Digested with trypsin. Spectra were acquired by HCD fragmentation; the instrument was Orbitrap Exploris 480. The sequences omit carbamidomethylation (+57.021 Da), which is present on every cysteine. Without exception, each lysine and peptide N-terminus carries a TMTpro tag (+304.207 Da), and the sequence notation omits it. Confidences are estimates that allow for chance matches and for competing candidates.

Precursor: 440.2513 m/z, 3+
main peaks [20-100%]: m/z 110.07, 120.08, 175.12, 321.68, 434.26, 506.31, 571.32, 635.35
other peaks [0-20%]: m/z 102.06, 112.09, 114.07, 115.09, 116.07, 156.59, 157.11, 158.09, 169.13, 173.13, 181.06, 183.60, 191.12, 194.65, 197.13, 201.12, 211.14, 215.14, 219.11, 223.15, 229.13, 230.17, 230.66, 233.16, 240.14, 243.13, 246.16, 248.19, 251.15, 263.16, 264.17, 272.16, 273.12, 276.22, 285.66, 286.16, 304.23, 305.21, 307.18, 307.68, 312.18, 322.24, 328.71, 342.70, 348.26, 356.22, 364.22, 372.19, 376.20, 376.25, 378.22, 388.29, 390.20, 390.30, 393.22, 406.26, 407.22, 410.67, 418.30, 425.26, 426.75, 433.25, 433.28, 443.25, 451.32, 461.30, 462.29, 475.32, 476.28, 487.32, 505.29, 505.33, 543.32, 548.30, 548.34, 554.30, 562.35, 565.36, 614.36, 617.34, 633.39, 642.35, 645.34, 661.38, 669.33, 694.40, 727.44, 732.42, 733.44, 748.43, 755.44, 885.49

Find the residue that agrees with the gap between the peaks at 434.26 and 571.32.
The spacing comes out at 137.06. That corresponds to histidine (H), residue mass 137.06.

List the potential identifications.
  EHLELFAR, 0.99

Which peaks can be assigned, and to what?
102.06 E immonium; 110.07 H immonium; 112.09 R-NH3 immonium; 120.08 F immonium; 157.11 y1-H2O; 158.09 y1-NH3; 175.12 y1; 191.12 internal FA-CO; 215.14 internal LE-CO; 219.11 internal FA; 223.15 internal HL-CO; 229.13 y2-NH3; 243.13 internal LE; 246.16 y2; 251.15 internal HL; 286.16 b2^2; 305.21 cleaved tag; 342.70 b3^2; 356.22 internal LEL; 372.19 internal ELF-H2O; 376.20 y3-NH3; 390.20 internal ELF; 393.22 y3; 406.26 a1; 407.22 b4^2; 434.26 b1; 443.25 y7^2; 506.31 y4; 543.32 a2; 571.32 b2; 617.34 y5-H2O; 635.35 y5; 748.43 y6; 885.49 y7